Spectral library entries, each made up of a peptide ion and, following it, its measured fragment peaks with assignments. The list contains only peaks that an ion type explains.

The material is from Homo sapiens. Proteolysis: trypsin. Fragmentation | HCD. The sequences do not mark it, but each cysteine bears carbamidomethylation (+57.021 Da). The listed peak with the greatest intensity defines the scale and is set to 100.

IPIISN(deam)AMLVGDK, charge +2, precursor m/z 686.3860
[1161.62, 34] y11
[1048.54, 85] y10
[1030.52, 4] y10-H2O
[935.45, 84] y9
[917.44, 4] y9-H2O
[848.42, 30] y8
[841.46, 5] b8
[733.39, 25] y7
[662.36, 13] y6
[629.84, 51] y12++
[531.32, 9] y5
[526.29, 4] int. PIISN(deam)
[437.31, 11] b4
[418.23, 19] y4
[411.26, 8] int. PIIS
[409.32, 10] a4
[324.23, 47] b3
[319.16, 21] y3
[245.13, 3] int. ML
[227.18, 6] int. II
[211.14, 100] b2
[201.12, 4] int. IS
[199.18, 9] int. II-CO
[183.15, 79] a2
[173.13, 8] int. IS-CO
[147.11, 11] y1
[130.09, 5] y1-NH3
[129.10, 15] y1-H2O
Confidence in the match: 99%

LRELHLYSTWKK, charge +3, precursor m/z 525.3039
[1299.69, 5] b10
[1272.70, 5] a10 iso1
[1271.69, 4] a10
[1113.61, 8] b9
[1096.61, 5] b9-H2O iso1
[1095.60, 5] b9-H2O
[925.52, 20] b7
[812.43, 42] y6
[794.42, 4] y6-H2O
[762.47, 14] b6
[734.47, 4] a6
[649.38, 100] b5
[562.34, 5] y4
[557.31, 5] b9++
[548.30, 12] b9-H2O++
[519.63, 8] prec-NH3+++
[519.30, 6] prec-H2O+++
[512.32, 25] b4
[506.79, 8] b8++
[497.78, 11] b8-H2O++
[484.33, 5] a4
[463.27, 21] b7++
[461.29, 6] y3
[399.24, 12] b3
[381.74, 27] b6++
[325.19, 73] b5++
[315.18, 11] int. WK
[288.14, 5] int. TW
[275.21, 11] y2
[257.20, 4] y2-H2O
[253.17, 5] b2-NH3
[159.09, 28] W immonium
[147.11, 27] y1
[136.08, 18] Y immonium
[130.09, 24] y1-NH3
[129.10, 68] y1-H2O
[110.07, 21] H immonium
Confidence in the match: 99%